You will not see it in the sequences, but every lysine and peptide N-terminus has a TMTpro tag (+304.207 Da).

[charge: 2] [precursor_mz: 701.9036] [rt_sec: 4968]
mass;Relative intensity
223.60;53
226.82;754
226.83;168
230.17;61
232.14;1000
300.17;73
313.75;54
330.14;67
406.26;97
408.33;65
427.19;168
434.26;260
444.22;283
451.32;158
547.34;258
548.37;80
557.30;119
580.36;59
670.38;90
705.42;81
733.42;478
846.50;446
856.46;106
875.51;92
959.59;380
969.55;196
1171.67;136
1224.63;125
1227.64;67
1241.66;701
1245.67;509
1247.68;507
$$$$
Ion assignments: {"232.14": "y2", "300.17": "int(LW)", "330.14": "y3-17", "406.26": "a1", "427.19": "y4-17", "434.26": "b1", "444.22": "y4", "547.34": "b2", "557.30": "y5", "670.38": "y6", "705.42": "a3", "733.42": "b3", "846.50": "b4", "856.46": "y7", "959.59": "b5", "969.55": "y8", "1171.67": "b7"}
Leading candidate: ELWLIPDGR
Estimated confidence: confident
PTMs: only the fixed ones
Formula: C59[13C]7H104N14[15N]2O17
Precursor mass error: -1.0 ppm
Explained intensity: 55%
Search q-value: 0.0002
Taxon: Bdellovibrio bacteriovorus
Stretches of unproven order: P6-D7, G8-R9

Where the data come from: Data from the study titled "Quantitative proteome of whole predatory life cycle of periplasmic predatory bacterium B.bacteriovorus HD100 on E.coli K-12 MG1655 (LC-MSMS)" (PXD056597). The sample is from Bdellovibrio bacteriovorus HD100. Peptides were generated by digestion with trypsin. Instrument | Orbitrap Fusion Lumos.